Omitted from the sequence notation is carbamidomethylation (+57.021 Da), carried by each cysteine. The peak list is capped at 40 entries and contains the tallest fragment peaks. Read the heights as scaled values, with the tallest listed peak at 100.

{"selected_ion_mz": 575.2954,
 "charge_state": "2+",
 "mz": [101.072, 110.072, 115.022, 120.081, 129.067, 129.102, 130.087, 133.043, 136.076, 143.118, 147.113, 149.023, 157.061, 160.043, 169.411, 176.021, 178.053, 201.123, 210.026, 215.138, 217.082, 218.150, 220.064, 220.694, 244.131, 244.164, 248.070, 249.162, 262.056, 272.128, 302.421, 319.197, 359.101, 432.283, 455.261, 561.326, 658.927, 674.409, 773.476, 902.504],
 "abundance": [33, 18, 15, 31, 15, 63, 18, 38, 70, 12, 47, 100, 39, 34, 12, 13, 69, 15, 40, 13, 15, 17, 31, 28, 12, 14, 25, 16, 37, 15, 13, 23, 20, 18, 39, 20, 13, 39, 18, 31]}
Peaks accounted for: 147.11 is y1 +K, 218.15 is y2 +A, 319.20 is y3 +T, 432.28 is y4 +L, 561.33 is y5 +E, 674.41 is y6 +L, 773.48 is y7 +V, 248.07 is b2 +CS, 129.10 is y1-H2O, 130.09 is y1-NH3, 201.12 is y2-NH3, 359.10 is b3-H2O, 133.04 is a1
Proposed peptide: CSEVLELTAK (prob. 99%)
Mods: only the fixed ones
Chemical formula: C48H84N12O18S
Theoretical neutral mass: 1148.5747 Da
Mass error: +1.3 ppm
Share of listed intensity explained: 32%

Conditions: The sample was digested using trypsin. Note that the instrument was Orbitrap Fusion. Fragment peaks have been charge-reduced to 1+ wherever their charge could be determined.